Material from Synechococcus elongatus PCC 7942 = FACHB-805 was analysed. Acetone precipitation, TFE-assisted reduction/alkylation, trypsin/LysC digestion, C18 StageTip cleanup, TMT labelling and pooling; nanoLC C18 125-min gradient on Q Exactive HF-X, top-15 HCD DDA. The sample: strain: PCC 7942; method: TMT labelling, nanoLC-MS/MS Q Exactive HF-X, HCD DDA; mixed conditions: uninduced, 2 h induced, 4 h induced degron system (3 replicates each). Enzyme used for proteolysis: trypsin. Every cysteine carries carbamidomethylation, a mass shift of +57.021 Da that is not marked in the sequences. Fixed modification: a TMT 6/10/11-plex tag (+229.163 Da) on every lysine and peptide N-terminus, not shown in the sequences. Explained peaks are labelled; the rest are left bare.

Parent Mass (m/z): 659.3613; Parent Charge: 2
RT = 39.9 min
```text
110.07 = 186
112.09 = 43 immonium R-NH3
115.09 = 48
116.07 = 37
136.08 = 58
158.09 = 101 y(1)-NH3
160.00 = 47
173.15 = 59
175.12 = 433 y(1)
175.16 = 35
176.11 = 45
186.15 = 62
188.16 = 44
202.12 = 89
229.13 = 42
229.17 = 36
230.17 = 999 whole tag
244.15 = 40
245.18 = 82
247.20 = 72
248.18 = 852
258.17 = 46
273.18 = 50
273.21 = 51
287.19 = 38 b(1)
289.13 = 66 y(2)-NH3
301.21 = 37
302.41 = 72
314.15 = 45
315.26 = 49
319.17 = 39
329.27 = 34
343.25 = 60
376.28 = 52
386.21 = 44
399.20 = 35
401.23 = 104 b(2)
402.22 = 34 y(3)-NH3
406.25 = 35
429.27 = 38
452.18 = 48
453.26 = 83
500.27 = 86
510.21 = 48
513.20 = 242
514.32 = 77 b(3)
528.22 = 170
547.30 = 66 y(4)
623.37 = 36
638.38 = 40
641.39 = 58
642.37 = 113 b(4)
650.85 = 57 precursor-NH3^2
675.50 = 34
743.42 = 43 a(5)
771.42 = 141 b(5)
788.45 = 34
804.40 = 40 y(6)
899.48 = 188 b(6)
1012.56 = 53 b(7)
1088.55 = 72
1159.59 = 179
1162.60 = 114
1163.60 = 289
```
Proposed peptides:
* GNLQEQLMR (99%)
PTMs: only the fixed ones | Chemical formula: C52[13C]4H97N16[15N]O17S | Bond coverage: 8 of 8 | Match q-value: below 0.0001 | Protein's organism: Synechococcus elongatus | Precursor neutral mass: 1316.708 Da